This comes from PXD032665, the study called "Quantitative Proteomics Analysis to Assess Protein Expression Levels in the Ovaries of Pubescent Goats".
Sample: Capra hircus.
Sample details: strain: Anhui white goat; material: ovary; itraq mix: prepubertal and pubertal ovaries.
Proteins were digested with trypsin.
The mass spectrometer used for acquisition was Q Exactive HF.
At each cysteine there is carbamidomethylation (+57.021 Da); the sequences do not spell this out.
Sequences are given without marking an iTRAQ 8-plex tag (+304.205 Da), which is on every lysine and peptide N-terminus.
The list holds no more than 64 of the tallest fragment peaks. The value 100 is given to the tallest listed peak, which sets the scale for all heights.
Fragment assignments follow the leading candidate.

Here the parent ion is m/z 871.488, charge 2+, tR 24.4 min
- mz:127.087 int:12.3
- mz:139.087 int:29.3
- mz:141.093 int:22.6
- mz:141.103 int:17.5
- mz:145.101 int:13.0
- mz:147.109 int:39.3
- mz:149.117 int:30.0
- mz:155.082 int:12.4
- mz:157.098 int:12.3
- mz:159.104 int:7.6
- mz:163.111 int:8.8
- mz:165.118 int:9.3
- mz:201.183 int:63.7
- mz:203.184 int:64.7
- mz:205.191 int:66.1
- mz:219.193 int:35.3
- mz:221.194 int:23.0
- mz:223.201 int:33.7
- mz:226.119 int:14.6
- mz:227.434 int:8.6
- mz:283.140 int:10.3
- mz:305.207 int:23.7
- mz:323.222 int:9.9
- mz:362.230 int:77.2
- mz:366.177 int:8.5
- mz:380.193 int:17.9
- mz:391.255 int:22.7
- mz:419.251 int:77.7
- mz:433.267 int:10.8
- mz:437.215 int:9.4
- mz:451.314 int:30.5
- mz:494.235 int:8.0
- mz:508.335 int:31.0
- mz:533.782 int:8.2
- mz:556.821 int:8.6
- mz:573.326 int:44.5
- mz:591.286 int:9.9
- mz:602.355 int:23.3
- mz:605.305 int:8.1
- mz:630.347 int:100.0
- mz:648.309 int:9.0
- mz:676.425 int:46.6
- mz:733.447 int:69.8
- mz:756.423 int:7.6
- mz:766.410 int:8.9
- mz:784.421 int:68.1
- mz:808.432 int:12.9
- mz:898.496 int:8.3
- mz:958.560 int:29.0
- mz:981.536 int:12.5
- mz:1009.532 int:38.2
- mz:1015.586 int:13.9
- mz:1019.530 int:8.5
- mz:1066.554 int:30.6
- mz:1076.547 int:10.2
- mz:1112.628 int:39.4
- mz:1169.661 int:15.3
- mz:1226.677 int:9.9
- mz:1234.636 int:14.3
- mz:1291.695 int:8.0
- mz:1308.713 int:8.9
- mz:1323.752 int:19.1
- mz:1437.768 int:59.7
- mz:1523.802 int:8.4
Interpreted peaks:
630.347: b5
419.251: b2
362.230: b1
733.447: y5
784.421: b7
676.425: y4
573.326: b4
1112.628: y9
1009.532: b9
508.335: y2
1066.554: b10
451.314: y1
958.560: y7
602.355: a5
391.255: a2
380.193: int PGPQ
1169.661: y10
226.119: int PQ
1234.636: b12
1015.586: y8
981.536: a9
155.082: int GP
127.087: int GP-CO
283.140: int GPQ
1226.677: y11
437.215: int PGPQG
766.410: b7-H2O
556.821: y9 2+
366.177: int PGGPG
756.423: a7
Candidates:
1. GGPGGPGPQGPAGK - high
Calculated mass: 1740.9732 Da; Matched intensity: 56%; Cleavages seen: 11 of 13; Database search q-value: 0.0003; Stretches of unproven order: P8-Q9, P11-A12